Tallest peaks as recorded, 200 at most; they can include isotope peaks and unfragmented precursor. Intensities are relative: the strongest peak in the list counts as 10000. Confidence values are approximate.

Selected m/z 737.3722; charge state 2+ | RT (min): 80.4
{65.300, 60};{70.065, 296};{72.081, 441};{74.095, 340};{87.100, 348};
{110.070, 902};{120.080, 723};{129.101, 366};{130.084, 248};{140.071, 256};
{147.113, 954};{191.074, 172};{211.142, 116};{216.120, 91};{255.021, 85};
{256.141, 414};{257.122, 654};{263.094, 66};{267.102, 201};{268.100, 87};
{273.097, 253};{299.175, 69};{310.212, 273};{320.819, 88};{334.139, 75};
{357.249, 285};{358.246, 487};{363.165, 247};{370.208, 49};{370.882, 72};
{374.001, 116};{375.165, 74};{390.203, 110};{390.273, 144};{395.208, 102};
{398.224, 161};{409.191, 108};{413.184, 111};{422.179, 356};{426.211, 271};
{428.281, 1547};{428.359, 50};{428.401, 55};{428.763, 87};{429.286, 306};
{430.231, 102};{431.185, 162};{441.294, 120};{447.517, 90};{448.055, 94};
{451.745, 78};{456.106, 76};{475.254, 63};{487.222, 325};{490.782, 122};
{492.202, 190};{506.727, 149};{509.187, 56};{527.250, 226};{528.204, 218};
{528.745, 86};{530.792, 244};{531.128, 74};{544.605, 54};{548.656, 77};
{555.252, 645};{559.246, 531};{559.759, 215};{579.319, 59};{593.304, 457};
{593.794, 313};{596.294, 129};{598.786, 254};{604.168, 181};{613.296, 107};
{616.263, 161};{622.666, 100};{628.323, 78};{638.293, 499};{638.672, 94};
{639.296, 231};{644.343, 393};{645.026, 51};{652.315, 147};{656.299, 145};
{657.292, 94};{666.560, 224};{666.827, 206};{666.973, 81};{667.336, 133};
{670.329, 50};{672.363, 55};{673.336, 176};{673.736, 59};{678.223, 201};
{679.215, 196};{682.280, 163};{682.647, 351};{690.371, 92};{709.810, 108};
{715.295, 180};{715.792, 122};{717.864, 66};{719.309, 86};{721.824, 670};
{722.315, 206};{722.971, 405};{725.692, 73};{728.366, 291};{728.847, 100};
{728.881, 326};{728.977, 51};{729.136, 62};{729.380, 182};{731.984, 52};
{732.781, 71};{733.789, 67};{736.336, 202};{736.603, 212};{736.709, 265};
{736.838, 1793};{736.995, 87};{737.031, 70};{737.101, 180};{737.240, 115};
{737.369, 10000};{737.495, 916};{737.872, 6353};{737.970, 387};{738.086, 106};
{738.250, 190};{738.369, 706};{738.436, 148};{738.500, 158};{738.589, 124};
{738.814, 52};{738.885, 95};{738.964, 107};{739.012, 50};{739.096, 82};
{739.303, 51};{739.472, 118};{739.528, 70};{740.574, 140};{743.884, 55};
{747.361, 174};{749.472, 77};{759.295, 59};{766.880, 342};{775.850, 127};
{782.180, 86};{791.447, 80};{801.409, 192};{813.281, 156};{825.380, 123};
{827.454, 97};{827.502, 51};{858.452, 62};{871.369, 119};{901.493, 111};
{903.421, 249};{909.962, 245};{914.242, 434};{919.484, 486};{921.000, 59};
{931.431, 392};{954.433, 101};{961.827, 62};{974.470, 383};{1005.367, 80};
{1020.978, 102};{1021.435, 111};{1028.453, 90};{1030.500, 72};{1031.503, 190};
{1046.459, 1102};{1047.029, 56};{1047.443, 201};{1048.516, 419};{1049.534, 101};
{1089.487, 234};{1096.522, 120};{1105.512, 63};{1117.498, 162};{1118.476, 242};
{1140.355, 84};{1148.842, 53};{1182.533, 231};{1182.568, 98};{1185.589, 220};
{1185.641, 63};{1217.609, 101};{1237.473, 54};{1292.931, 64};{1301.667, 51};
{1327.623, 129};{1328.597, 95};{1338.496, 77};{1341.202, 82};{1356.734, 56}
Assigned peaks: imm P (70.065); imm H (110.070); imm F (120.080); y1-H2O (129.101); y1-NH3 (130.084); y1 (147.113); int. PL (211.142); int. FDA (334.139); y3 (357.249); a3 (398.224); b3 (426.211); y4 (428.281); b4 (555.252); b9^2 (559.246); y10^2 (593.304); b5-H2O (638.293); b5-H2O 13C (639.296); b5 (656.299); y11^2 (666.827); y6-H2O (672.363); y6 (690.371); p-H2O^2 (728.366); p-NH3^2 (728.847); p^2 (737.369); p^2 13C (737.872); y7-NH3 (801.409); y8-H2O (901.493); y8 (919.484); b7 (931.431); b8-H2O (1028.453); y9-H2O (1030.500); y9-NH3 (1031.503); b8 (1046.459); y9 (1048.516); a9 (1089.487); b9 (1117.498); y10 (1185.589); b11 (1327.623)
Likeliest peptide: (fo)-LFHETQFDAPLK (probable, 85%); else something else (unlikely, 15%)
Precursor mass error: -0.1 ppm; Matched intensity: 52%; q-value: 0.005; Measured neutral mass: 1472.730 Da; Residues whose order the peaks leave open: P10-L11

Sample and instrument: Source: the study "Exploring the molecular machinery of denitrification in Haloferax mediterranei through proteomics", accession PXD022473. organism=Haloferax mediterranei ATCC 33500. Conditions of this sample: strain: R-4 (ATCC 33500); material: membrane fraction (detergent micelles); genotype: wild type; treatment: anaerobic with 50 mM nitrate (denitrifying); time: 6 days anaerobic incubation; medium: 20% salt water with 0.5% yeast extract; extract: Triton X-100 solubilised membrane proteins; method: reversed-phase peptide LC, positive ESI QTOF, Auto MS/MS. Peptides were produced with trypsin as the protease. Fragmentation by CID.